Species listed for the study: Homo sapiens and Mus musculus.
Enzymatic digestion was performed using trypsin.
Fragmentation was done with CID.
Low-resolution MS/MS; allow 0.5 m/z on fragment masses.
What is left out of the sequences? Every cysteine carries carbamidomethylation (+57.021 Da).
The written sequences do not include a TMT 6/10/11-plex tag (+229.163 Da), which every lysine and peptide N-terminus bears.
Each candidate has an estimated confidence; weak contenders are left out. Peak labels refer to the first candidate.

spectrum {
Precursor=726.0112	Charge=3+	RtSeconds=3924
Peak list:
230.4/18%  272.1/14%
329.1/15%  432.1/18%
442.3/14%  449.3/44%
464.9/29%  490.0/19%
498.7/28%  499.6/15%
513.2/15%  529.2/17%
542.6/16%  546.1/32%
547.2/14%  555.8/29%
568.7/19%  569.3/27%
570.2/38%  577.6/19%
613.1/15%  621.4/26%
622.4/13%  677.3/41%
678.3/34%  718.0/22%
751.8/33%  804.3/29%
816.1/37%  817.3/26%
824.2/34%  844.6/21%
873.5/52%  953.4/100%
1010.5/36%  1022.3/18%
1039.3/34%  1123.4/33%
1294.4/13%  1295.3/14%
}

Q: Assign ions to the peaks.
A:
  272.1 y2 +PR
  432.1 y3 +C
  546.1 y5 +GG
  804.3 y7 +EE
  1022.3 y9 +SM
  449.3 b6²⁺
  498.7 b7²⁺ +V
  542.6 b8²⁺ +S
  621.4 b10²⁺ +AS
  751.8 b12²⁺ +ME
  816.1 b13²⁺ +E
  953.4 b16²⁺ +GGC
  529.2 y5-NH3
  677.3 b4-H2O
  844.6 b14²⁺ or y16-H2O²⁺

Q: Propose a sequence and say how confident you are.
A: LQHSMAVSASMEEGGCPR - confident

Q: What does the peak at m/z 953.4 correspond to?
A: The ion b16²⁺ accounts for m/z 953.4: the first 16 residues (LQHSMAVSASMEEGGC), charge 2+.